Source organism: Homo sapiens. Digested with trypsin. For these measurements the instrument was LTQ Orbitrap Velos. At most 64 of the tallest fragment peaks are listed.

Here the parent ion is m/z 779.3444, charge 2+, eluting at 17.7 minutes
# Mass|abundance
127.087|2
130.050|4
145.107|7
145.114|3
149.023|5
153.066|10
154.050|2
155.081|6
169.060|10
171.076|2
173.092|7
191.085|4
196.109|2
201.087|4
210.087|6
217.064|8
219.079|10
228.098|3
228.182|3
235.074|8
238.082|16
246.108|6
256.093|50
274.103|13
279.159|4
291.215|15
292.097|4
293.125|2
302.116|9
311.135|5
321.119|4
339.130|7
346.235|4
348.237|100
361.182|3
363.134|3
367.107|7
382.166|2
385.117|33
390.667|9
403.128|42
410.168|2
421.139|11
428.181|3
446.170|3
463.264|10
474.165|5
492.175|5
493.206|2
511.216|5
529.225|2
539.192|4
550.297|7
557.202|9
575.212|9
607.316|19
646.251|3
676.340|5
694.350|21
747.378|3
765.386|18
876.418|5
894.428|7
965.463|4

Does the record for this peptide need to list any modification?
Yes, list acetylation on the N-terminus, oxidation on M4 and an iTRAQ 4-plex tag on K15.

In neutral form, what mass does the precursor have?
1556.674 Da; that is (m/z − 1.00728) times 2.

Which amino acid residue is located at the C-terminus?
It is lysine (K).

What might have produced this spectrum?
(ac)-SGSM(ox)ATAEASGSDGK(itraq4) - almost certain

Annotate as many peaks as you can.
y1 at 291.215, y2 at 348.237, y3 at 463.264, y4 at 550.297, y5 at 607.316, y6 at 694.350, y7 at 765.386, y8 at 894.428, y9 at 965.463, b1 at 130.050, b3 at 274.103, b4 at 421.139, b5 at 492.175, y6-H2O at 676.340, y7-H2O at 747.378, y8-H2O at 876.418, b2-H2O at 169.060, b3-H2O at 256.093, b4-H2O at 403.128, b5-CH4SO at 428.181, b5-H2O at 474.165, b6-CH4SO at 529.225, b6-H2O at 575.212, b7-H2O at 646.251, a3 at 246.108, internal AT-H2O at 155.081, internal AT at 173.092, internal M(ox)A-CO at 191.085, internal AE at 201.087, internal SM(ox)-H2O at 217.064, internal M(ox)A at 219.079, internal SM(ox) at 235.074, internal GSM(ox) at 292.097, internal GSM(ox)A at 363.134

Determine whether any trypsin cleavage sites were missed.
None were missed.

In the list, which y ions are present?
y1, y2, y3, y4, y5, y6, y7, y8 and y9.